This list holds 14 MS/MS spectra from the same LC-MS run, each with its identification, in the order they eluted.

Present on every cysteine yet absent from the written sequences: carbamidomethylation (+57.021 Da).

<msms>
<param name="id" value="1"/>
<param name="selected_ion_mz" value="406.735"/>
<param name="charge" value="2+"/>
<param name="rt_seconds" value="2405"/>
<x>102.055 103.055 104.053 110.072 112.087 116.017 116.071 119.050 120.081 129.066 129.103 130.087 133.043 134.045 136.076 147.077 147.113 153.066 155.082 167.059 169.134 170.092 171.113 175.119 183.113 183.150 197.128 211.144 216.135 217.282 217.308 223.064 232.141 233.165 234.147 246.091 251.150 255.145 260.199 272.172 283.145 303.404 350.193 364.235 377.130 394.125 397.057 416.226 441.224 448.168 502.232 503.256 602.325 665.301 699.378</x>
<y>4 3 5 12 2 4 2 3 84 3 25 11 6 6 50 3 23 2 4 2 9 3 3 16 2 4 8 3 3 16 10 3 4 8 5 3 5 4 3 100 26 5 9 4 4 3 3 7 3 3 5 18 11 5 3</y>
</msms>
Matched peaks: immonium R-NH3 (112.09); y1 (175.12); a2 (183.15); b2 (211.14); y2 (232.14); y7++ (350.19); y4 (416.23); y5 (503.26); y6 (602.33); y7 (699.38)
Possible peptides:
  LPVSPSGR: highly likely

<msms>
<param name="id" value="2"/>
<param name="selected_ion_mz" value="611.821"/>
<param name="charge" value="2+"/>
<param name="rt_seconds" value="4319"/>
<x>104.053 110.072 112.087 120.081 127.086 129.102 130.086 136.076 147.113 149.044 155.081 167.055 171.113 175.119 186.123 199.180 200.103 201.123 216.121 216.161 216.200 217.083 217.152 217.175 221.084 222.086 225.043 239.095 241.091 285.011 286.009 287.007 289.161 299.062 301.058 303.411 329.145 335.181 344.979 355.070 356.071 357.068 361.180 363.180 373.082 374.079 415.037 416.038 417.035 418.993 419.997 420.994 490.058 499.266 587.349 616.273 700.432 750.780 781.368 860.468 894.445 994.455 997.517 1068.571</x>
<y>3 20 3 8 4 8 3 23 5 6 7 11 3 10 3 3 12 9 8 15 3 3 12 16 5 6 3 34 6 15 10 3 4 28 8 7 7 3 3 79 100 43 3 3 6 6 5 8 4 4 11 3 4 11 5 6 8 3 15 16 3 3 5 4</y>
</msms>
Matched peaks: immonium H (110.07); immonium R-NH3 (112.09); a2 (127.09); b2 (155.08); y1 (175.12); a4 (335.18); y3 (361.18); b4 (363.18); y8++ (499.27); y5 (587.35); y6 (700.43); y7 (860.47); y8 (997.52); y9 (1068.57)
Possible peptides:
  GPAHCLLLGER: highly likely

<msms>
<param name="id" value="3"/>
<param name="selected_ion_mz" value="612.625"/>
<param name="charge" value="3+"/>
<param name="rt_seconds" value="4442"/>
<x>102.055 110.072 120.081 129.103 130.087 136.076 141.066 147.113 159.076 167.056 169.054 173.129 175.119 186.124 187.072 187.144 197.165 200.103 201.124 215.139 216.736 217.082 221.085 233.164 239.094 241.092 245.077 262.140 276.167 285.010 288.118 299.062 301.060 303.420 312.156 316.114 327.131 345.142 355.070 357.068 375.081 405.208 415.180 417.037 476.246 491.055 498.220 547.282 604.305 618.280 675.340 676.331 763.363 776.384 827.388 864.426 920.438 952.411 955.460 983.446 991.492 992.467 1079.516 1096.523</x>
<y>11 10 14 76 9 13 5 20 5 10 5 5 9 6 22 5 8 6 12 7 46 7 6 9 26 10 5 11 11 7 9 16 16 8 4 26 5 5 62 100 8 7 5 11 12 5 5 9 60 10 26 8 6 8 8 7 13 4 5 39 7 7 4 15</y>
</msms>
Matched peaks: immonium E (102.06); a2 (159.08); y1 (175.12); b2 (187.07); internal AGA (200.10); y2 (276.17); a3 (288.12); b3 (316.11); internal SEAG (345.14); y3 (405.21); b4 (415.18); y4 (476.25); b5-H2O (498.22); y5 (547.28); y6 (604.31); y7 (675.34); y8 (776.38); b8-H2O (827.39); y10 (920.44); y11 (991.49)
Possible peptides:
  ADEVTLSEAGSTAGAAETR: almost certain

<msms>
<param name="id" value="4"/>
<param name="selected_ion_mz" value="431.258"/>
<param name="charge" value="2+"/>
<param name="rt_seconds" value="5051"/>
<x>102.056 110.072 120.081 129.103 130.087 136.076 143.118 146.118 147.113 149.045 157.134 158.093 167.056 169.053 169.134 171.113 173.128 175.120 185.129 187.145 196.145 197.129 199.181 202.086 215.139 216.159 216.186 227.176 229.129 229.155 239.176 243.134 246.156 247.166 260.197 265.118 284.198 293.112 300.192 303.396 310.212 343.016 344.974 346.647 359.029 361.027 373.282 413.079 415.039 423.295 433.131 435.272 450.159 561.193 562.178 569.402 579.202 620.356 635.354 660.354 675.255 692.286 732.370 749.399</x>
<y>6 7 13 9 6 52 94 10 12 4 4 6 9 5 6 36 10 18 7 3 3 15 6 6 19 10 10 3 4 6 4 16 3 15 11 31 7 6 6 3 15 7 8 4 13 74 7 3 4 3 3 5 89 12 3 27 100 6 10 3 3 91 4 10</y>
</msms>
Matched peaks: immonium E (102.06); y1-H2O (129.10); y1-NH3 (130.09); immonium Y (136.08); y1 (147.11); y2 (260.20); a2 (265.12); b2 (293.11); y3 (373.28); y5 (569.40)
Possible peptides:
  YEPVLLK: highly likely

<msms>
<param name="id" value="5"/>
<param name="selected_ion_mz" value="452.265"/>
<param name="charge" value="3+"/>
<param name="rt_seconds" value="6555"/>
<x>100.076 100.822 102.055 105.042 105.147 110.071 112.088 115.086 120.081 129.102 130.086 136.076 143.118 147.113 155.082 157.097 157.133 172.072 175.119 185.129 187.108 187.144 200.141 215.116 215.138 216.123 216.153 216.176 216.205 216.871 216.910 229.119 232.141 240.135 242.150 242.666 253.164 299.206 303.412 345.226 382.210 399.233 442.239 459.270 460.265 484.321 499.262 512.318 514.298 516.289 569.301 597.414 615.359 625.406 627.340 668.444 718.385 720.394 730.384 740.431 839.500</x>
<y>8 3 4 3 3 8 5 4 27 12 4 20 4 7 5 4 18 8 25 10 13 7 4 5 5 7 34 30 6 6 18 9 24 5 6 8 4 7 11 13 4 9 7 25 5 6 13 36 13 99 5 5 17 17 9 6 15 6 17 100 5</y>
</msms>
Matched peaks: immonium E (102.06); immonium R-NH3 (112.09); internal VG-CO (129.10); internal VG (157.10); internal GN (172.07); y1 (175.12); y2-NH3 (215.12); internal LD (229.12); y2 (232.14); b2-NH3 (253.16); y3 (345.23); b3-NH3 (382.21); b3 (399.23); y4-NH3 (442.24); y4 (459.27); a4 (484.32); y5-NH3 (499.26); b4 (512.32); y5 (516.29); y6 (615.36); b5 (625.41); y7 (730.38); b6 (740.43); b7 (839.50)
Possible peptides:
  LRELLDVGNIGR: almost certain

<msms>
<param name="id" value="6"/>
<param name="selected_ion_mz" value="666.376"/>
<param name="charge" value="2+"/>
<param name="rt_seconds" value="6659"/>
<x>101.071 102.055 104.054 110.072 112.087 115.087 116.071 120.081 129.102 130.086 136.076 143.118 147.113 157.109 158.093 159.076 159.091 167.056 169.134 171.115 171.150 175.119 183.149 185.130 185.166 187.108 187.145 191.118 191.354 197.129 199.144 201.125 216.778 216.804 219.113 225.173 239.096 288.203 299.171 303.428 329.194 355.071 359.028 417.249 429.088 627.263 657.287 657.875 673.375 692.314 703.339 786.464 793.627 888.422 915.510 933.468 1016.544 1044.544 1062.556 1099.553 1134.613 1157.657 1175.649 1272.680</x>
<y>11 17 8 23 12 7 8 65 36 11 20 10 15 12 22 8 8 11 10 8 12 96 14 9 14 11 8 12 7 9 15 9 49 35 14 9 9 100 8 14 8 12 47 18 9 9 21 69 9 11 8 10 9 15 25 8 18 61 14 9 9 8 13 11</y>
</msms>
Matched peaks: immonium Q (101.07); immonium E (102.06); immonium R-NH3 (112.09); immonium F (120.08); y1-H2O (157.11); y1-NH3 (158.09); y1 (175.12); internal LA (185.13); y2 (288.20); y3 (417.25); precursor-NH3++ (657.88); b6 (673.38); b7 (786.46); b8 (915.51); b9 (1044.54); y9 (1062.56); y10 (1175.65)
Possible peptides:
  RLAGQFLEELR: almost certain

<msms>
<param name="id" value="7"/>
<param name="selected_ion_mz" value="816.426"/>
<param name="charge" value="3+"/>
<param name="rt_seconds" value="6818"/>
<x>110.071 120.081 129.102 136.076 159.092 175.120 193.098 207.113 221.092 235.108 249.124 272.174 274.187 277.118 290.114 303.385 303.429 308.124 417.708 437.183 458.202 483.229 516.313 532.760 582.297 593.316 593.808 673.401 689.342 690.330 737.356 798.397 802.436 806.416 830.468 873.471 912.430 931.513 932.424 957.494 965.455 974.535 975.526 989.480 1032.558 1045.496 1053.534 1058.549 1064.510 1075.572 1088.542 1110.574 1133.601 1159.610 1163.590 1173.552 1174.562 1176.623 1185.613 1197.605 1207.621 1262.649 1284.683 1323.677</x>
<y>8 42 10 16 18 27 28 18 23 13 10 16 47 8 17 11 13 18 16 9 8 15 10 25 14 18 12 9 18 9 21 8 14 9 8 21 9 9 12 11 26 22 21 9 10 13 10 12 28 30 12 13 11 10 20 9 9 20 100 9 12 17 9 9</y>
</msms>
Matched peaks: y1 (175.12); y2 (274.19); b8++ (417.71); b9++ (483.23); b10++ (532.76); b11++ (582.30); y10++ (593.32); b7 (737.36); b9 (965.46); y8 (989.48); b10 (1064.51); y9 (1088.54); b11 (1163.59); y10 (1185.61); b12 (1262.65); y11 (1284.68)
Possible peptides:
  RPEGPAEPMVVVPVDVEKEDVR: highly likely

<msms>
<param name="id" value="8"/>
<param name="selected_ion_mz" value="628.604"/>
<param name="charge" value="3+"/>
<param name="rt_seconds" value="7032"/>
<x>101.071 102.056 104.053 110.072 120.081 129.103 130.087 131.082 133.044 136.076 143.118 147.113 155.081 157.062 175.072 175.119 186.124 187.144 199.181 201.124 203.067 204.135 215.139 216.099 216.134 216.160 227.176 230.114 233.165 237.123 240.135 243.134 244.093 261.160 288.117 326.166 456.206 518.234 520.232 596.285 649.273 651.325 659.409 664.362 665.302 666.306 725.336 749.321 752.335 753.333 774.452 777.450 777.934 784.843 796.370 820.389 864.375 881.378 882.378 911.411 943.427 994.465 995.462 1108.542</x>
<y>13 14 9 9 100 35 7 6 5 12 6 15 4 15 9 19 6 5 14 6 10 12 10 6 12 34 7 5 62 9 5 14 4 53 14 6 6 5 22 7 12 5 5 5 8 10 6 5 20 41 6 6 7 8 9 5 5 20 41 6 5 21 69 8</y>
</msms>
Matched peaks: immonium E (102.06); immonium M (104.05); immonium F (120.08); y1-H2O (129.10); y1-NH3 (130.09); immonium C(cam) (133.04); immonium Y (136.08); y1 (147.11); a2 (175.07); y2-H2O (186.12); b2 (203.07); y2 (204.14); y13+++ (518.23); y5 (596.29); y6 (725.34); y7 (796.37); y8 (943.43)
Possible peptides:
  SDEGKYTCFAENFMGK: highly likely

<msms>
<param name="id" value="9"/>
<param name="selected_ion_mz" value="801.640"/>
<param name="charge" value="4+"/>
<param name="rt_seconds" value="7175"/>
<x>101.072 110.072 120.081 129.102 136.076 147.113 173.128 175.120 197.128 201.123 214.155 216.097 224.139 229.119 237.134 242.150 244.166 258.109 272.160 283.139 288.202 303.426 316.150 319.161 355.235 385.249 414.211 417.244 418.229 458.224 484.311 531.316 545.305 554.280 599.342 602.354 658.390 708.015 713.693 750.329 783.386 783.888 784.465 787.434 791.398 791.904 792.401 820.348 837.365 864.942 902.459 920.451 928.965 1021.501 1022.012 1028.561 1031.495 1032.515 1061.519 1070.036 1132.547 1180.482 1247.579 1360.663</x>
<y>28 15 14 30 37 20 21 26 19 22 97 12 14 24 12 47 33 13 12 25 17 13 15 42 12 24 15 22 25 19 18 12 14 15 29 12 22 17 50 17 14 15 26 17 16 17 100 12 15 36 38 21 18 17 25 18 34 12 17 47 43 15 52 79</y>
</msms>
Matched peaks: immonium Q (101.07); immonium H (110.07); immonium F (120.08); y1-H2O (129.10); immonium Y (136.08); y1 (147.11); a2 (173.13); b2 (201.12); y2 (244.17); internal PGQ (283.14); internal SID (316.15); y3-NH3 (355.24); b4 (458.22); y18+++ (713.69); b6 (750.33); y13++ (791.40); y13++ M+1 (791.90); b7 (837.37); y14++ (864.94); y15-NH3++ (920.45); y15++ (928.97); y17++ (1021.50); y17++ M+1 (1022.01); y9 (1028.56); y18-NH3++ (1061.52); y18++ (1070.04)
Possible peptides:
  LSQEYESIDPGQQFTWEHSNLEVNKPK: highly likely
Likely co-fragmented peptide: QILDTEDELQELR (2+, m/z 801.41): y1 (175.12); b2 (242.15); y2 (288.20); y3 (417.24); y4 (545.31); y5 (658.39); y6 (787.43); y7 (902.46); y8 (1031.50); y9 (1132.55); y10 (1247.58); y11 (1360.66)

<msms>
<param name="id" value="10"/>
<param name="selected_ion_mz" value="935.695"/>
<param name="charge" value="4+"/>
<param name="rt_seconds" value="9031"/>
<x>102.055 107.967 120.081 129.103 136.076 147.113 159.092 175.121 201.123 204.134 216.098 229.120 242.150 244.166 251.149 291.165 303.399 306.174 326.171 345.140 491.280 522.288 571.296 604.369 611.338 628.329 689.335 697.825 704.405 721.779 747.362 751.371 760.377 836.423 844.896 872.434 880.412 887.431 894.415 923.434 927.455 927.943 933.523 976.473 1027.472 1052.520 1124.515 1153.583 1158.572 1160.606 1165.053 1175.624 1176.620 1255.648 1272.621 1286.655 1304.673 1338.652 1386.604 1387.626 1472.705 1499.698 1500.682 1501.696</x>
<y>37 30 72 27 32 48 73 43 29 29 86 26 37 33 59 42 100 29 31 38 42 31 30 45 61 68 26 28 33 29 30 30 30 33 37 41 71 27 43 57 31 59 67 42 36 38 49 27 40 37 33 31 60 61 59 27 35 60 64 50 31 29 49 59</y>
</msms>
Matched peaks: immonium E (102.06); immonium Y (136.08); immonium W (159.09); y1 (175.12); b2 (251.15); y4++ (306.17); y4 (611.34); b11++ (697.83); b12++ (747.36); y12++ (751.37); b6 (760.38); b7 (923.43); b16++ (976.47); y19-NH3++ (1165.05); y11 (1338.65); y12 (1501.70)
Possible peptides:
  IHEDKHYPCTLVGTWNTWYGEQDQAVHLWR: highly likely

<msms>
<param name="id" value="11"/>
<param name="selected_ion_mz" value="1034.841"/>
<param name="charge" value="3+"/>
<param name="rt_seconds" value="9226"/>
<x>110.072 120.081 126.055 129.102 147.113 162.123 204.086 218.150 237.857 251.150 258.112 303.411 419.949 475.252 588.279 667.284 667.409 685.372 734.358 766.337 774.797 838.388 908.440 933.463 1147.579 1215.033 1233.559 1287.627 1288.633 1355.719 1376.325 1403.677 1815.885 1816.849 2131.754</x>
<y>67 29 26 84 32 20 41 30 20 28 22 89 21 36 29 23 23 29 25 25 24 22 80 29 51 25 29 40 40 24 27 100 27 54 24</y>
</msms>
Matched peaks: immonium H (110.07); immonium F (120.08); y1-H2O (129.10); y1 (147.11); y2 (218.15); y4 (475.25); b5 (667.28); b13-H2O++ (734.36); b6 (766.34); y16++ (908.44); y8 (933.46); y10 (1147.58); b11 (1287.63); b11 M+1 (1288.63); y16 (1815.89)
Possible peptides:
  KMDEYVASLHLPTFDAHLTELTDEQAK: highly likely

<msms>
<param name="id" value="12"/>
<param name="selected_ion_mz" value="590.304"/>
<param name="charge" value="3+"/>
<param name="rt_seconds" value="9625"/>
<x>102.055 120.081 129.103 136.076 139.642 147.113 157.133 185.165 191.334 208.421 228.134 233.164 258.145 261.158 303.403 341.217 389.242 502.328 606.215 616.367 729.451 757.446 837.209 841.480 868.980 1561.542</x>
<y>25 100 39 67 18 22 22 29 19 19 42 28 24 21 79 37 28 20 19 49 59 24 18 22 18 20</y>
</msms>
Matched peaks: immonium E (102.06); immonium F (120.08); y1-H2O (129.10); immonium Y (136.08); y1 (147.11); internal IN (228.13); a2 (233.16); y2-H2O (258.15); b2 (261.16); internal INL (341.22); y3 (389.24); y4 (502.33); y5 (616.37); y6 (729.45)
Possible peptides:
  LFACYNDGVINLLEK: highly likely

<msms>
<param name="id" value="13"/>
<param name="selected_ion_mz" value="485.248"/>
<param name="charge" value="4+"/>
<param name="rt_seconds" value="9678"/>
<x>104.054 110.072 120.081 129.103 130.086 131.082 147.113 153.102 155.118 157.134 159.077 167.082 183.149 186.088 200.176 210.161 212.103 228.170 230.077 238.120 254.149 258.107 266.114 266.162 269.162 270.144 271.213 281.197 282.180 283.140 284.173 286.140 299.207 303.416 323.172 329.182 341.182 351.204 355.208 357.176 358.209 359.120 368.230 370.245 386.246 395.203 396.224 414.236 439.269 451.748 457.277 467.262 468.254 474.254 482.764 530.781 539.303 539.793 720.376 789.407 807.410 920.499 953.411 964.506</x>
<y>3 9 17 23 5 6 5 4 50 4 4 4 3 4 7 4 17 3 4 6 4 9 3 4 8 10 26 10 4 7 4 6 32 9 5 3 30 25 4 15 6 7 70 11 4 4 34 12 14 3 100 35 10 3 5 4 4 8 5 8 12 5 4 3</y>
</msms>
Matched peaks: immonium H (110.07); immonium F (120.08); y1-H2O (129.10); y1-NH3 (130.09); y1 (147.11); b2 (230.08); b3 (359.12); y8-NH3++ (474.25); y8++ (482.76); y9++ (539.30)
Possible peptides:
  NDEIQNFIDTLHHTLK: highly likely

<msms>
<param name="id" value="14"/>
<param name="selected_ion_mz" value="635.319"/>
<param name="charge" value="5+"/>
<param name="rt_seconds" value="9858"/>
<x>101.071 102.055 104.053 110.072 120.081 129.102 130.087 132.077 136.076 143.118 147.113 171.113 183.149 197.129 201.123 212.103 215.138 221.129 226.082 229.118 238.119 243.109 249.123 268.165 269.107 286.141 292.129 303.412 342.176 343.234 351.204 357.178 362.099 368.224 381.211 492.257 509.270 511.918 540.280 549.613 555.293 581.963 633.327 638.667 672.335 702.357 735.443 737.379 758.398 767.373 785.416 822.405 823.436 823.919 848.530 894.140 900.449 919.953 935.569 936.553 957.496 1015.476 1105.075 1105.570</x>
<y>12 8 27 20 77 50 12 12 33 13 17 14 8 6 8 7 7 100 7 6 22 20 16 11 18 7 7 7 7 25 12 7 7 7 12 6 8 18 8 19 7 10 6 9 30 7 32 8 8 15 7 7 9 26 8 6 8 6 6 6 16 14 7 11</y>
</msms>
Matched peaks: immonium Q (101.07); immonium M (104.05); immonium H (110.07); immonium F (120.08); y1-H2O (129.10); y1-NH3 (130.09); immonium Y (136.08); internal LG-CO (143.12); y1 (147.11); internal LG (171.11); internal DL-CO (201.12); internal PGG (212.10); internal DL (229.12); internal PLG (268.17); b2 (269.11); internal YQ (292.13); internal QDL (357.18); internal MDD (362.10); y3 (381.21); y4 (509.27); b14+++ (511.92); b15+++ (549.61); b16+++ (581.96); b18+++ (638.67); y5 (672.34); b14++ (767.37); y6 (785.42); b15++ (823.92); y7 (900.45); b18++ (957.50); y8 (1015.48)
Possible peptides:
  MHAAYIRPGGVHQDLPLGLMDDIYQFSK: highly likely

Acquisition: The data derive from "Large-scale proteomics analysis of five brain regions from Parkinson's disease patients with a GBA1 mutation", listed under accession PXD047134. Origin (species): Homo sapiens. Recorded for this sample: material: brain tissue; clinical group: idiopathic Parkinson's disease. The digesting enzyme was trypsin. For these measurements the instrument was Q Exactive HF and fragmentation was done by HCD.